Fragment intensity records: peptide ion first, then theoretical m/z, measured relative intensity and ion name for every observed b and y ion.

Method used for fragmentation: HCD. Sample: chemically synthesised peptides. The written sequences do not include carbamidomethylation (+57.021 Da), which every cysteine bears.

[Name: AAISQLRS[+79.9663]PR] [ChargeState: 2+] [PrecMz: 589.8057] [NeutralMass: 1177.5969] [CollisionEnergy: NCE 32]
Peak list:
m/z 272.172 | intensity 1000 | ann y2
m/z 175.119 | intensity 190 | ann y1
m/z 923.446 | intensity 90 | ann y7
m/z 907.440 | intensity 80 | ann b8
m/z 256.166 | intensity 50 | ann b3
m/z 554.287 | intensity 50 | ann y9++
m/z 740.441 | intensity 50 | ann b7
m/z 143.081 | intensity 40 | ann b2
m/z 462.227 | intensity 40 | ann y7++
m/z 518.769 | intensity 40 | ann y8++
m/z 471.256 | intensity 30 | ann b5
m/z 595.271 | intensity 30 | ann y4
m/z 418.711 | intensity 20 | ann y6++
END

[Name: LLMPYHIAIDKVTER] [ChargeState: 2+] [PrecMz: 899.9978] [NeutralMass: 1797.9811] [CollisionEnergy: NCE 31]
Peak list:
m/z 721.394 | intensity 1000 | ann y12++
m/z 931.521 | intensity 650 | ann y8
m/z 227.175 | intensity 530 | ann b2
m/z 1044.605 | intensity 390 | ann y9
m/z 786.914 | intensity 380 | ann y13++
m/z 591.336 | intensity 360 | ann y10++
m/z 632.373 | intensity 340 | ann y5
m/z 1441.780 | intensity 290 | ann y12
m/z 1181.664 | intensity 190 | ann y10
m/z 747.400 | intensity 150 | ann y6
m/z 860.484 | intensity 150 | ann y7
m/z 175.119 | intensity 130 | ann y1
m/z 755.391 | intensity 130 | ann b6
m/z 868.475 | intensity 90 | ann b7
m/z 672.867 | intensity 80 | ann y11++
m/z 1344.727 | intensity 80 | ann y11
m/z 405.209 | intensity 60 | ann y3
m/z 843.456 | intensity 50 | ann y14++
m/z 358.216 | intensity 40 | ann b3
m/z 504.278 | intensity 40 | ann y4
m/z 1167.623 | intensity 40 | ann b10
m/z 939.512 | intensity 30 | ann b8
m/z 1572.820 | intensity 30 | ann y13
m/z 304.162 | intensity 20 | ann y2
m/z 455.269 | intensity 20 | ann b4
m/z 522.806 | intensity 10 | ann y9++
m/z 618.332 | intensity 10 | ann b5
m/z 1052.596 | intensity 10 | ann b9
END

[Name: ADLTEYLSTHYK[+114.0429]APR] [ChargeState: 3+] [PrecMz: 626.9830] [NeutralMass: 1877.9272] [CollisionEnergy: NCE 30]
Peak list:
m/z 790.397 | intensity 1000 | ann y12++
m/z 675.352 | intensity 640 | ann y10++
m/z 739.873 | intensity 630 | ann y11++
m/z 593.820 | intensity 350 | ann y9++
m/z 537.278 | intensity 290 | ann y8++
m/z 748.410 | intensity 260 | ann y5
m/z 846.939 | intensity 240 | ann y13++
m/z 1073.549 | intensity 210 | ann y8
m/z 585.347 | intensity 160 | ann y4
m/z 885.469 | intensity 160 | ann y6
m/z 187.071 | intensity 150 | ann b2
m/z 300.155 | intensity 130 | ann b3
m/z 343.209 | intensity 120 | ann y3
m/z 443.238 | intensity 120 | ann y6++
m/z 986.517 | intensity 100 | ann y7
m/z 272.172 | intensity 90 | ann y2
m/z 904.452 | intensity 90 | ann y14++
m/z 401.203 | intensity 80 | ann b4
m/z 493.762 | intensity 80 | ann y7++
m/z 1186.633 | intensity 60 | ann y9
m/z 804.389 | intensity 40 | ann b13++
m/z 175.119 | intensity 30 | ann y1
m/z 530.246 | intensity 20 | ann b5
m/z 693.309 | intensity 20 | ann b6
m/z 1349.696 | intensity 20 | ann y10
END

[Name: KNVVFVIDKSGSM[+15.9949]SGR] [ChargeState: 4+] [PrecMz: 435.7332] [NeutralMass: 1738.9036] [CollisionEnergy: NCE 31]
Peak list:
m/z 470.711 | intensity 1000 | ann y9++
m/z 527.253 | intensity 860 | ann y10++
m/z 588.350 | intensity 790 | ann b5
m/z 441.282 | intensity 670 | ann b4
m/z 413.198 | intensity 610 | ann y8++
m/z 697.293 | intensity 580 | ann y7
m/z 342.214 | intensity 390 | ann b3
m/z 175.119 | intensity 300 | ann y1
m/z 610.261 | intensity 240 | ann y6
m/z 576.788 | intensity 220 | ann y11++
m/z 319.172 | intensity 210 | ann y3
m/z 687.419 | intensity 190 | ann b6
m/z 243.145 | intensity 120 | ann b2
m/z 940.415 | intensity 90 | ann y9
m/z 522.316 | intensity 80 | ann b9++
m/z 825.388 | intensity 70 | ann y8
m/z 232.140 | intensity 60 | ann y2
m/z 650.322 | intensity 50 | ann y12++
m/z 351.838 | intensity 40 | ann y10+++
m/z 466.208 | intensity 40 | ann y4
m/z 553.240 | intensity 40 | ann y5
m/z 400.755 | intensity 20 | ann b7++
m/z 233.608 | intensity 10 | ann y4++
END

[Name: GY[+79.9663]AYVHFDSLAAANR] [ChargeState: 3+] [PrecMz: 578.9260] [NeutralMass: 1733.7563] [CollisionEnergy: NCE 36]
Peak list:
m/z 502.273 | intensity 1000 | ann y5
m/z 431.236 | intensity 600 | ann y4
m/z 301.058 | intensity 560 | ann b2
m/z 964.485 | intensity 500 | ann y9
m/z 702.389 | intensity 390 | ann y7
m/z 817.416 | intensity 380 | ann y8
m/z 372.096 | intensity 330 | ann b3
m/z 551.275 | intensity 280 | ann y10++
m/z 360.199 | intensity 260 | ann y3
m/z 175.119 | intensity 240 | ann y1
m/z 615.357 | intensity 160 | ann y6
m/z 1101.544 | intensity 150 | ann y10
m/z 535.159 | intensity 120 | ann b4
m/z 771.286 | intensity 120 | ann b6
m/z 634.227 | intensity 90 | ann b5
m/z 717.860 | intensity 90 | ann y13++
m/z 517.194 | intensity 80 | ann b8++
m/z 1120.414 | intensity 80 | ann b9
m/z 289.162 | intensity 70 | ann y2
m/z 1033.381 | intensity 70 | ann b8
m/z 386.147 | intensity 60 | ann b6++
m/z 918.355 | intensity 40 | ann b7
m/z 600.810 | intensity 20 | ann y11++
m/z 682.341 | intensity 20 | ann y12++
m/z 1200.612 | intensity 20 | ann y11
m/z 216.122 | intensity 10 | ann y4++
m/z 839.375 | intensity 10 | ann y14++
END

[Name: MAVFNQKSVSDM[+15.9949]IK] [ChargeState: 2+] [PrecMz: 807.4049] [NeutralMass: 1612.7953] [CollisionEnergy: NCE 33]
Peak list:
m/z 203.085 | intensity 1000 | ann b2
m/z 302.153 | intensity 620 | ann b3
m/z 795.392 | intensity 420 | ann y7
m/z 656.832 | intensity 270 | ann y11++
m/z 147.113 | intensity 260 | ann y1
m/z 609.291 | intensity 250 | ann y5
m/z 923.487 | intensity 250 | ann y8
m/z 1165.588 | intensity 200 | ann y10
m/z 706.366 | intensity 170 | ann y12++
m/z 407.232 | intensity 160 | ann y3
m/z 260.197 | intensity 140 | ann y2
m/z 1312.657 | intensity 140 | ann y11
m/z 708.360 | intensity 110 | ann y6
m/z 583.298 | intensity 90 | ann y10++
m/z 1051.545 | intensity 90 | ann y9
m/z 741.885 | intensity 80 | ann y13++
m/z 522.259 | intensity 70 | ann y4
m/z 563.265 | intensity 70 | ann b5
m/z 604.292 | intensity 70 | ann b11++
m/z 691.323 | intensity 70 | ann b6
m/z 1207.578 | intensity 60 | ann b11
m/z 449.222 | intensity 50 | ann b4
m/z 1005.519 | intensity 40 | ann b9
m/z 526.276 | intensity 30 | ann y9++
m/z 819.418 | intensity 30 | ann b7
m/z 1411.725 | intensity 30 | ann y12
m/z 462.247 | intensity 20 | ann y8++
m/z 734.352 | intensity 20 | ann b13++
m/z 1354.613 | intensity 20 | ann b12
m/z 677.810 | intensity 10 | ann b12++
m/z 1092.551 | intensity 10 | ann b10
END

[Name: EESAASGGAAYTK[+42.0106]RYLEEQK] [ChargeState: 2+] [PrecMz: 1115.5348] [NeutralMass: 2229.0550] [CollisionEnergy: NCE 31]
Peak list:
m/z 986.492 | intensity 1000 | ann y18++
m/z 1655.839 | intensity 950 | ann y14
m/z 871.939 | intensity 940 | ann y15++
m/z 1399.722 | intensity 930 | ann y10
m/z 1236.658 | intensity 880 | ann y9
m/z 1470.759 | intensity 730 | ann y11
m/z 533.257 | intensity 710 | ann y4
m/z 275.171 | intensity 660 | ann y2
m/z 828.423 | intensity 650 | ann y14++
m/z 942.976 | intensity 600 | ann y17++
m/z 346.124 | intensity 390 | ann b3
m/z 1742.871 | intensity 370 | ann y15
m/z 1826.856 | intensity 320 | ann b17
m/z 907.458 | intensity 300 | ann y16++
m/z 965.505 | intensity 300 | ann y7
m/z 1135.611 | intensity 300 | ann y8
m/z 417.162 | intensity 280 | ann b4
m/z 147.113 | intensity 260 | ann y1
m/z 1813.908 | intensity 230 | ann y16
m/z 259.092 | intensity 210 | ann b2
m/z 404.214 | intensity 200 | ann y3
END

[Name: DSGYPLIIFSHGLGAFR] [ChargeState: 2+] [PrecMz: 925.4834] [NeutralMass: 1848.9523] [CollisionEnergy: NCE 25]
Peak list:
m/z 714.411 | intensity 1000 | ann y13++
m/z 1104.595 | intensity 410 | ann y10
m/z 991.511 | intensity 330 | ann y9
m/z 1427.816 | intensity 310 | ann y13
m/z 844.442 | intensity 180 | ann y8
m/z 746.372 | intensity 170 | ann b7
m/z 867.970 | intensity 130 | ann y16++
m/z 633.288 | intensity 120 | ann b6
m/z 260.088 | intensity 110 | ann b3
m/z 423.151 | intensity 110 | ann b4
m/z 620.352 | intensity 110 | ann y6
m/z 1217.679 | intensity 110 | ann y11
m/z 757.410 | intensity 90 | ann y7
m/z 859.456 | intensity 90 | ann b8
m/z 795.943 | intensity 60 | ann y14++
m/z 824.454 | intensity 60 | ann y15++
m/z 175.119 | intensity 40 | ann y1
m/z 450.246 | intensity 40 | ann y4
m/z 520.204 | intensity 40 | ann b5
m/z 609.343 | intensity 40 | ann y11++
m/z 1330.763 | intensity 40 | ann y12
m/z 1006.524 | intensity 30 | ann b9
m/z 322.187 | intensity 20 | ann y2
m/z 563.330 | intensity 20 | ann y5
m/z 1093.556 | intensity 20 | ann b10
m/z 1230.615 | intensity 20 | ann b11
m/z 1400.721 | intensity 20 | ann b13
m/z 203.066 | intensity 10 | ann b2
m/z 393.224 | intensity 10 | ann y3
m/z 1287.637 | intensity 10 | ann b12
END

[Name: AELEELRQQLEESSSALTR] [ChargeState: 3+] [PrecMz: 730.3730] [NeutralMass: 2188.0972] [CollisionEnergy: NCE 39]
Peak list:
m/z 201.087 | intensity 1000 | ann b2
m/z 175.119 | intensity 740 | ann y1
m/z 721.384 | intensity 510 | ann y7
m/z 850.427 | intensity 460 | ann y8
m/z 979.469 | intensity 360 | ann y9
m/z 938.474 | intensity 310 | ann y16++
m/z 809.431 | intensity 280 | ann y14++
m/z 547.320 | intensity 270 | ann y5
m/z 995.016 | intensity 270 | ann y17++
m/z 634.352 | intensity 260 | ann y6
m/z 873.953 | intensity 210 | ann y15++
m/z 752.889 | intensity 170 | ann y13++
m/z 1092.553 | intensity 170 | ann y10
m/z 460.288 | intensity 160 | ann y4
m/z 314.171 | intensity 140 | ann b3
m/z 389.251 | intensity 140 | ann y3
m/z 1097.559 | intensity 140 | ann b9
m/z 276.167 | intensity 100 | ann y2
m/z 841.441 | intensity 90 | ann b7
m/z 969.500 | intensity 90 | ann b8
m/z 443.214 | intensity 60 | ann b4
m/z 1220.612 | intensity 60 | ann y11
m/z 572.256 | intensity 40 | ann b5
END

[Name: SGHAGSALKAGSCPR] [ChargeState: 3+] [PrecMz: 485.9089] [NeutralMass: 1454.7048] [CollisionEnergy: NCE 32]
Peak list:
m/z 647.293 | intensity 1000 | ann y6
m/z 576.256 | intensity 580 | ann y5
m/z 587.803 | intensity 390 | ann y12++
m/z 282.120 | intensity 240 | ann b3
m/z 568.247 | intensity 240 | ann b7
m/z 681.331 | intensity 220 | ann b8
m/z 775.388 | intensity 210 | ann y7
m/z 552.285 | intensity 200 | ann y11++
m/z 388.198 | intensity 170 | ann y7++
m/z 519.234 | intensity 110 | ann y4
m/z 353.157 | intensity 100 | ann b4
m/z 432.202 | intensity 70 | ann y3
m/z 440.735 | intensity 70 | ann b10++
m/z 497.210 | intensity 60 | ann b6
m/z 656.333 | intensity 60 | ann y13++
m/z 175.119 | intensity 50 | ann y1
m/z 272.172 | intensity 40 | ann y2
m/z 410.178 | intensity 40 | ann b5
m/z 444.740 | intensity 40 | ann y8++
m/z 469.246 | intensity 30 | ann b11++
m/z 145.061 | intensity 20 | ann b2
m/z 641.304 | intensity 20 | ann b14++
m/z 937.485 | intensity 20 | ann b11
END